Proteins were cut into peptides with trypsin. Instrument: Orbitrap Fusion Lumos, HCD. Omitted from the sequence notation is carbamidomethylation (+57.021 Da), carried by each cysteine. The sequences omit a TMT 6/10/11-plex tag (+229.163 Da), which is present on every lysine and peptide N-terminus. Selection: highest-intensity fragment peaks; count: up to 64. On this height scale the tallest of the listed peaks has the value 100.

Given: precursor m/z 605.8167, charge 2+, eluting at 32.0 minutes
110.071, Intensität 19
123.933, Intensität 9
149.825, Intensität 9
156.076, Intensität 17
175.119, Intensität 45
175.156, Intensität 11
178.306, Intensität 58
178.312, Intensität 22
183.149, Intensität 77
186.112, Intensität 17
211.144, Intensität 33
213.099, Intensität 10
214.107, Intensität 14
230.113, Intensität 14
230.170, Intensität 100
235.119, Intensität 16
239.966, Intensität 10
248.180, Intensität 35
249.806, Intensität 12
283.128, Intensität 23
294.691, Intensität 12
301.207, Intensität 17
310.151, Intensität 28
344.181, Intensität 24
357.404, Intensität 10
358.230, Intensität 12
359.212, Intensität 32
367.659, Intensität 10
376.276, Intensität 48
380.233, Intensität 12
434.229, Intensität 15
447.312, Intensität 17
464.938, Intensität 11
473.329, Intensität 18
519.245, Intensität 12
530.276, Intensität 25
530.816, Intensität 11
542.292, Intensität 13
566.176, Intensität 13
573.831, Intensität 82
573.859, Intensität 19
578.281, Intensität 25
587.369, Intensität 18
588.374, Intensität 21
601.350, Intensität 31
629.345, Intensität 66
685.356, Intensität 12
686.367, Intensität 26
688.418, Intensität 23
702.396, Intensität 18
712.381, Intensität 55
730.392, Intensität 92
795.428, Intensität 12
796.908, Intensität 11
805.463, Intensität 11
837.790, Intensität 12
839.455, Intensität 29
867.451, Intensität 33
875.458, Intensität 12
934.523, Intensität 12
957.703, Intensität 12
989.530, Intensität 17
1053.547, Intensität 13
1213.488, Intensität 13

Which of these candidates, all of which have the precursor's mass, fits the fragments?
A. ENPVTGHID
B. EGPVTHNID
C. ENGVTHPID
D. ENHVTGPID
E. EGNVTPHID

Answer: C, ENGVTHPID. How many b and y ions does each candidate match? 1 for A, 1 for B, 7 for C, 4 for D and 4 for E.

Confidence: high
What each peak is:
230.17,whole tag
730.39,b5
629.35,b4
712.38,b5-H2O
867.45,b6
359.21,b1
601.35,a4
839.46,a6
530.28,b3
344.18,y3
110.07,Imm-H
702.40,a5
434.23,b6^2+